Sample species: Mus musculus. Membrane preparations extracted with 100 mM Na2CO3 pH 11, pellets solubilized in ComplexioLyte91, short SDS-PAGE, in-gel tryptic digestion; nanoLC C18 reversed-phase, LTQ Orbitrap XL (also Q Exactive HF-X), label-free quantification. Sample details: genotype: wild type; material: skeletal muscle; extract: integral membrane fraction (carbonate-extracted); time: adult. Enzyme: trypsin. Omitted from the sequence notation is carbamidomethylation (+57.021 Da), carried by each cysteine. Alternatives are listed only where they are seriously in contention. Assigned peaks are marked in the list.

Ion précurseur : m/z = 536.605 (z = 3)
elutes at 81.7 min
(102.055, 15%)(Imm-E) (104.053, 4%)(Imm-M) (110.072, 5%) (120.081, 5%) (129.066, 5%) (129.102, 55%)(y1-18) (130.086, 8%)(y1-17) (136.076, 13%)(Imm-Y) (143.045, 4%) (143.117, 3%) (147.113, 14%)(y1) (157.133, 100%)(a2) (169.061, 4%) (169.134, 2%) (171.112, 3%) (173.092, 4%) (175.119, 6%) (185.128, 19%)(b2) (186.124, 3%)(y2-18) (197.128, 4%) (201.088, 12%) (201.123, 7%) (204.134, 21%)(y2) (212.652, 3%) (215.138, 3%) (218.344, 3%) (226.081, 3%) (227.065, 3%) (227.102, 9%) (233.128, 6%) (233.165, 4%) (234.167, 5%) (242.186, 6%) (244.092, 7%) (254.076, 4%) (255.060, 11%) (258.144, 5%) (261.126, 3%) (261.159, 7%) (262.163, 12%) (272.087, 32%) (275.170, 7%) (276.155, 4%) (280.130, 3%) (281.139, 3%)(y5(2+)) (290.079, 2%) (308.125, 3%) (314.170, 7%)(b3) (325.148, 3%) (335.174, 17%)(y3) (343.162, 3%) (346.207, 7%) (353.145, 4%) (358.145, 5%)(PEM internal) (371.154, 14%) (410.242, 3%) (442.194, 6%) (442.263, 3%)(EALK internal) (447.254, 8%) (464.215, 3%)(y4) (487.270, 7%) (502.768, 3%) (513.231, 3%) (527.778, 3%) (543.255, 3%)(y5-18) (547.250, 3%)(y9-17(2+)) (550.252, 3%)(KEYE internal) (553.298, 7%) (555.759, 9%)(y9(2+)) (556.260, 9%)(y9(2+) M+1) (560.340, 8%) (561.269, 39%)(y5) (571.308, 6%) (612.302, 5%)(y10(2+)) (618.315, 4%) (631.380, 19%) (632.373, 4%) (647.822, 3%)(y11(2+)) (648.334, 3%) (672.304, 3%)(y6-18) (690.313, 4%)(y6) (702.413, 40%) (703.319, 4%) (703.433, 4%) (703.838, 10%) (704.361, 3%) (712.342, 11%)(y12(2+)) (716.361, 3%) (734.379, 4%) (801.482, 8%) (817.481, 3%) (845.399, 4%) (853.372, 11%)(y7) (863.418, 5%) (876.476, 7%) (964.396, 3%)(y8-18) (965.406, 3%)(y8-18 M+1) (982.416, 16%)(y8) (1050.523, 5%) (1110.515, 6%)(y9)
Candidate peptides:
1) AIEALKEYEPEMGK 99%
Mods: none; Calculated monoisotopic mass: 1606.7913 Da; Intensity explained: 50%; Bond coverage: 12 of 13; Observed mass: 1606.793 Da; Cleavage: one end was not made by the enzyme